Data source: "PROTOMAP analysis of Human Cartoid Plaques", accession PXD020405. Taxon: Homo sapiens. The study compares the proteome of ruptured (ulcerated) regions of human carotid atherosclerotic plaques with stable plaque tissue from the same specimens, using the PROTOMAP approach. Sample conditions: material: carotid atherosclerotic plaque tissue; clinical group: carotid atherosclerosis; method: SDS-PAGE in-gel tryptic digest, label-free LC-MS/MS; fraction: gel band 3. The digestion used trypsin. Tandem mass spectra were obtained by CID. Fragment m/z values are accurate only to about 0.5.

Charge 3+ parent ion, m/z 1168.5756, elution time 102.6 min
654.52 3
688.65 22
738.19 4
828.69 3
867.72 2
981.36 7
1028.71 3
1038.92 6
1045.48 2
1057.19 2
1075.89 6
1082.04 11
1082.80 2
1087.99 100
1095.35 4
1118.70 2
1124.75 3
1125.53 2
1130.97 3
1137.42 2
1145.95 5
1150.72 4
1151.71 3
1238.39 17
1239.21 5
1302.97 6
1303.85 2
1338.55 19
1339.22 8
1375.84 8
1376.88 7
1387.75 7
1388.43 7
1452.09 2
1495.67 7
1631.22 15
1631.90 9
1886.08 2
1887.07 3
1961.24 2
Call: IEPSSSQVAEGQTLDLN[+0.9840]C[+57.0215]VVPGQSHAQVTWHK, unlikely; or IEPSSSQVAEGQTLDLNC[+57.0215]VVPGQSHAQ[+0.9840]VTWHK, unlikely; or IEPSSSQVAEGQTLDLNC[+57.0215]VVPGQ[+0.9840]SHAQVTWHK, unlikely
The doubt is over which residue is modified.
Peak identities (best match): 1375.84: y12, 688.65: y12^2, 981.36: y17^2, 1038.92: y18^2, 1145.95: y20^2, 1238.39: y22^2, 1338.55: y24^2, 1388.43: y25^2, 1452.09: y26^2, 1495.67: y27^2, 1631.22: y30^2, 1087.99: y30^3, 1130.97: y31^3, 1028.71: b10, 1082.04: y30-18^3, 1376.88: y12+i